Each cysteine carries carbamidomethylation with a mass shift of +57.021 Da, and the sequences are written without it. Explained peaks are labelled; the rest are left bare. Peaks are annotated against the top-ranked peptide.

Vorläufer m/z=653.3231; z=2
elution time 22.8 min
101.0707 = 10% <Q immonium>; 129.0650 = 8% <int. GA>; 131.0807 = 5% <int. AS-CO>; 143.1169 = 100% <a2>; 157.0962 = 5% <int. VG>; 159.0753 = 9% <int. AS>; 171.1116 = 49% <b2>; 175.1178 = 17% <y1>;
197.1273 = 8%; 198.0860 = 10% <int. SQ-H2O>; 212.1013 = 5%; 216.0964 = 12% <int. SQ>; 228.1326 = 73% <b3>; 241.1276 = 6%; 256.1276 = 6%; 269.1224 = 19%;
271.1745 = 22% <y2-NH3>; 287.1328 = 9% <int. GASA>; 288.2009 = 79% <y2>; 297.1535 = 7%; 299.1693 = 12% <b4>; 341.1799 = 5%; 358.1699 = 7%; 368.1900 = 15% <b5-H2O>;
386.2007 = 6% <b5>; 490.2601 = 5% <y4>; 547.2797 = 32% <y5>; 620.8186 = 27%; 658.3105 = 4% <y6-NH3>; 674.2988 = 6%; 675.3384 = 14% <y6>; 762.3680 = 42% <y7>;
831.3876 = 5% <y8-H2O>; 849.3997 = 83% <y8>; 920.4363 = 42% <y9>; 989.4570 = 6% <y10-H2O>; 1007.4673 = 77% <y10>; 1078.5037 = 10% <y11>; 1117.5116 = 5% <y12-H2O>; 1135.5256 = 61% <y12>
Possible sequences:
- AVGASASSQGSDLR, very strong, 99%
Modifications: none | Mass error: -0.3 ppm | Matched intensity: 90% | Bond coverage: 11 of 13 | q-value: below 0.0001 | Taxon: Sparus aurata | Neutral mass: 1304.632 Da | Order taken from the database: A1-V2, S11-D12

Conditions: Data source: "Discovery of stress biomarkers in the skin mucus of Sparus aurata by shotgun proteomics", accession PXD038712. Taxonomy: Sparus aurata. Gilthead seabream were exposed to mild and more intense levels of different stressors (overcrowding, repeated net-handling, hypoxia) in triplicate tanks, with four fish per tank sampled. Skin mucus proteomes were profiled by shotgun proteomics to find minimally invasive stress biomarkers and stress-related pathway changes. Experimental condition: material: skin mucus; treatment: hypoxia. The peptides come from proteins digested with trypsin. Tandem mass spectra were obtained on Q Exactive.